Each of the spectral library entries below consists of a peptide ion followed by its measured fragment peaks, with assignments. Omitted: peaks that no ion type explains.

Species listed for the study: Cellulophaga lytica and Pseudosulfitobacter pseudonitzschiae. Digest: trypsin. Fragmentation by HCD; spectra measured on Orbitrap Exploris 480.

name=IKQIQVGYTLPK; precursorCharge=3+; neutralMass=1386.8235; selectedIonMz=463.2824
# peak_mz, RA, annotation
101.071, 298, immonium Q
129.102, 571, y1-H2O
136.076, 601, immonium Y
147.113, 165, y1
226.156, 116, y2-H2O
242.187, 100, b2
244.166, 999, y2
304.128, 106, int GYT-H2O
306.199, 100, b5^2+
322.140, 185, int GYT
357.253, 136, y3
370.250, 238, b3
398.244, 129, int IQVG
458.298, 218, y4
483.333, 104, b4
498.305, 132, int KQIQ
611.388, 204, b5
621.363, 170, y5
637.879, 185, y11^2+
678.383, 840, y6
777.451, 312, y7
Chance of being right: 0.99

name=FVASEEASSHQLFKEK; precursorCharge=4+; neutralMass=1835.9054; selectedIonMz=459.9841
# peak_mz, RA, annotation
102.055, 315, immonium E
110.071, 128, immonium H
120.081, 999, immonium F
129.102, 947, y1-H2O
130.087, 241, y1-NH3
147.113, 321, y1
219.149, 744, a2
247.145, 329, b2
258.147, 90, y2-H2O
318.180, 125, b3
404.253, 84, y3
465.263, 130, y7^2+
508.781, 95, y8^2+
551.318, 85, y4
552.297, 307, y9^2+
587.814, 312, y10^2+
643.332, 196, y11-H2O^2+
652.336, 271, y11^2+
664.404, 95, y5
707.853, 121, y12-H2O^2+
716.862, 131, y12^2+
760.370, 161, y13^2+
792.459, 98, y6
Chance of being right: 0.99

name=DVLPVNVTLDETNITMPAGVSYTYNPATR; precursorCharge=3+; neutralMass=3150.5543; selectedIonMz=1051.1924
# peak_mz, RA, annotation
104.053, 89, immonium M
136.076, 76, immonium Y
187.107, 98, a2
215.103, 340, b2
226.118, 135, int PAG
311.170, 147, int PVN
325.185, 94, int PAGV
328.184, 148, b3
444.255, 209, y4
558.295, 108, y5
698.850, 441, y13^2+
721.364, 139, y6
737.414, 186, b7
764.364, 83, y14^2+
822.411, 248, y7
985.471, 239, y8
1072.508, 553, y9
1171.563, 72, y10
1228.581, 185, y11
1279.640, 125, b12-NH3
1299.620, 119, y12
1392.727, 251, b13-H2O
1396.689, 999, y13
1527.704, 99, y14
1628.783, 70, y15
Chance of being right: 0.99

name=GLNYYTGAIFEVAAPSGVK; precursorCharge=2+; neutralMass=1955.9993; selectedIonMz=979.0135
# peak_mz, RA, annotation
129.102, 54, y1-H2O
136.076, 151, immonium Y
143.118, 149, a2
147.114, 55, y1
171.113, 148, b2
250.119, 189, int NY-CO
261.162, 43, int IF
278.114, 105, int NY
285.156, 515, b3
341.183, 71, int PSGV
393.180, 40, int YTGA
420.225, 250, a4
441.178, 110, int NYY
448.220, 228, b4
469.276, 39, y5-H2O
487.288, 999, y5
558.326, 419, y6
583.293, 74, a5
594.262, 48, b5-NH3
611.281, 79, b5
629.365, 372, y7
712.336, 45, b6
728.435, 191, y8
822.387, 77, b8-H2O
823.368, 95, b8-NH3
840.398, 75, b8
857.478, 241, y9
936.460, 42, b9-NH3
953.471, 44, b9
970.504, 50, precursor-NH3^2+
1004.542, 592, y10
1117.628, 353, y11
1188.662, 155, y12
1245.688, 454, y13
1346.735, 607, y14
1509.790, 238, y15
Chance of being right: 0.99